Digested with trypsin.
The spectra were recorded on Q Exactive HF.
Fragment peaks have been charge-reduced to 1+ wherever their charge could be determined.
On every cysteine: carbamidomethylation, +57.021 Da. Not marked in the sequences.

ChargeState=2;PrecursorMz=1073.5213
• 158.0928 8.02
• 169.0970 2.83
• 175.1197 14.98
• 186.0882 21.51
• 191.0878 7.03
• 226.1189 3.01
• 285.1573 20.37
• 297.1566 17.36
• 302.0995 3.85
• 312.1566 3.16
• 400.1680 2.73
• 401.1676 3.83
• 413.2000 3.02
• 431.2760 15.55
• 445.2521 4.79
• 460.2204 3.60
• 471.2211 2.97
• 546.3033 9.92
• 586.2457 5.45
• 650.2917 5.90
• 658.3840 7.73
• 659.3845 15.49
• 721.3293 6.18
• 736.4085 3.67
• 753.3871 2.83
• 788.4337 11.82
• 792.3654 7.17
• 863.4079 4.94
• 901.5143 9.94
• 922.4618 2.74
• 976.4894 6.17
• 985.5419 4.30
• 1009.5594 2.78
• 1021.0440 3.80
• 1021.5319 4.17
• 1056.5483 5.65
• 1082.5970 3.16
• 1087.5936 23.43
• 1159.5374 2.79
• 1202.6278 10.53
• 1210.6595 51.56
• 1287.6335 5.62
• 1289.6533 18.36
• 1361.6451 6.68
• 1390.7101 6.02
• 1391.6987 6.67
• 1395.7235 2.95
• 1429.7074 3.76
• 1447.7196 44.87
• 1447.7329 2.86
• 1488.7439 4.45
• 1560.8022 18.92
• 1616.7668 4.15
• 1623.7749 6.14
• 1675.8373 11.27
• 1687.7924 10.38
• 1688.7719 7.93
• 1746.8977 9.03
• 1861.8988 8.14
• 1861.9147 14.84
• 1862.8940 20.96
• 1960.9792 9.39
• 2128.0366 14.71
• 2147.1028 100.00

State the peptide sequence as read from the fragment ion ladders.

Precursor record: m/z 1073.5213 | charge 2+ | neutral mass 2145.028 Da.

From a start of water plus a proton (19.018), the y ions read from the C-terminal end:
y1 175.1197: +156.1019 = R
y3 431.2760: +256.1563 = a gap that could be K + Q
y4 546.3033: +115.0273 = D
y5 659.3845: +113.0812 = L/I
y6 788.4337: +129.0492 = E
y7 901.5143: +113.0806 = L/I
y8 1087.5936: +186.0793 = W
y9 1202.6278: +115.0342 = D
y10 1289.6533: +87.0255 = S
y11 1390.7101: +101.0568 = T
y12 1447.7196: +57.0095 = G
y13 1560.8022: +113.0826 = L/I
y14 1675.8373: +115.0351 = D
y? 1861.8988: +186.0615 = a gap that could be W, or A + D, or E + G
y? 1960.9792: +99.0804 = V
From the final y ion to the full peptide (MH+): 185.06 = a gap that this step does not resolve

The b series goes from the N-terminus, and its starting value is a proton (1.007):
b2 186.0882: +185.0809 = a gap that could be A + N, or G + Q
b3 285.1573: +99.0691 = V
b? 471.2211: +186.0638 = a gap that could be W, or A + D, or E + G
b? 586.2457: +115.0246 = D

Together the steps give [gap 185.0809]V[gap 186.0638]DLGTSDWLELD[gap 256.1563]R, with each open stretch written as its mass. Mass does not tell L from I, so L stands for either.

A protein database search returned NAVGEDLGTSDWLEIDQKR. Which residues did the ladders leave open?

- NA: calculated 185.080, observed 185.0809
- GE: calculated 186.064, observed 186.0638
- QK: calculated 256.154, observed 256.1563
The whole peptide comes to 2145.034 Da, against 2145.028 measured.

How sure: 99%
Fragment ions: y1 175.1197, y3 431.2760, y4 546.3033, y5 659.3845, y6 788.4337, y7 901.5143, y8 1087.5936, y9 1202.6278, y10 1289.6533, y11 1390.7101, y12 1447.7196, y13 1560.8022, y14 1675.8373, y16 1861.8988, y17 1960.9792, b2 186.0882, b3 285.1573, b5 471.2211, b6 586.2457, y12-H2O 1429.7074, y16-H2O++ 922.4618, a2 158.0928, internal GED 302.0995, internal VGED 401.1676